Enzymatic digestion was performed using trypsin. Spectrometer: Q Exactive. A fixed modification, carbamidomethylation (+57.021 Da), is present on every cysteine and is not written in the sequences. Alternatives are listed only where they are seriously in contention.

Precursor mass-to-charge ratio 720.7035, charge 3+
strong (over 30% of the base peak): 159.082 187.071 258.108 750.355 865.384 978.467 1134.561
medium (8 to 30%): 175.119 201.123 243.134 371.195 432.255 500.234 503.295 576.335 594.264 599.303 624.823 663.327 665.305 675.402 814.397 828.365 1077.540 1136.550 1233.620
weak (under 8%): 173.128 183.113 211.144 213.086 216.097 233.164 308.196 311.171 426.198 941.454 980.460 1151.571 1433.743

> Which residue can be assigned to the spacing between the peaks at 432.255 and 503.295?
Here the gap is 71.040, a match for alanine (A) with its residue mass of 71.037.

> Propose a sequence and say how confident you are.
DAALEVQSLVGVLDSCAGTVR (99%)

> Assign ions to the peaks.
173.128 internal SL-CO; 175.119 y1; 183.113 internal SL-H2O; 187.071 b2; 201.123 internal SL; 216.097 internal QS; 243.134 internal LE; 258.108 b3; 371.195 b4; 432.255 y4; 500.234 b5; 503.295 y5; 599.303 b6; 663.327 y6; 750.355 y7; 814.397 b8; 865.384 y8; 978.467 y9; 1077.540 y10; 1134.561 y11; 1233.620 y12; 1433.743 y14

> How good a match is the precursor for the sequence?
The error is -0.3 ppm relative to the theoretical m/z of 720.7037.

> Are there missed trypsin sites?
Zero.

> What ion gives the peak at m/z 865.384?
The peak at m/z 865.384 comes from y8, that is, the last 8 residues (DSCAGTVR), charge 1+.